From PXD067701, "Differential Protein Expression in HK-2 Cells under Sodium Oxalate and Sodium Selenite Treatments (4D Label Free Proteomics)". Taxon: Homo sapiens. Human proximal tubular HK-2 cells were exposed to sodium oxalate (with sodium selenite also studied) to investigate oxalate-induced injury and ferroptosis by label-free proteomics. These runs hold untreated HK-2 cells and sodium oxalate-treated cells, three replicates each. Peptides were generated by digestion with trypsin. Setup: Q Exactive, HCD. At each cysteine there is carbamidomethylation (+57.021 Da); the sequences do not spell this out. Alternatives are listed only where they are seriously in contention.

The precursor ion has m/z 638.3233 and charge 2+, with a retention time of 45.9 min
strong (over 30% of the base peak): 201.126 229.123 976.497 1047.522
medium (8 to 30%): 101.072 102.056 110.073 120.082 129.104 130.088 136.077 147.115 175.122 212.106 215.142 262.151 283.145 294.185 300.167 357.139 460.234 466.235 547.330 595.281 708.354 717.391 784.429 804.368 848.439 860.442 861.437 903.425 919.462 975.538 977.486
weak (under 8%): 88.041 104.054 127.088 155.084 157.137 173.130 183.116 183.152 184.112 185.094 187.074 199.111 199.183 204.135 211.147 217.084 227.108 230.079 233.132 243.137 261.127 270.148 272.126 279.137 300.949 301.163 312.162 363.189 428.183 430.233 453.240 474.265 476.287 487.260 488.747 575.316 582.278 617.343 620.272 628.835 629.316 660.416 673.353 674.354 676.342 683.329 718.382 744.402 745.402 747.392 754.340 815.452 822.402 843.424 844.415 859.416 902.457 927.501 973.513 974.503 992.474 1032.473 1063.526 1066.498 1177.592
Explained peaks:
- y1, 147.115
- y2, 294.185
- y4, 466.235
- y5, 595.281
- y7, 822.402
- y8, 919.462
- y8++, 460.234
- y9, 976.497
- y9++, 488.747
- y10, 1047.522
- b2, 229.123
- y1-H2O, 129.104
- y1-NH3, 130.088
- a1, 88.041
- a2, 201.126
- prec-H2O++, 629.316
- immonium E, 102.056
- immonium F, 120.082
Match: DIAGPNLEGDFK
Confidence in the match: confident
PTMs: none
Chemical formula: C56H86N14O20
Bond coverage: 8 of 11
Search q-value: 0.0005
Protein match: Neuroblast differentiation-associated protein AHNAK (AHNAK, Q09666)
Taxon: Homo sapiens
Precursor neutral mass: 1274.632 Da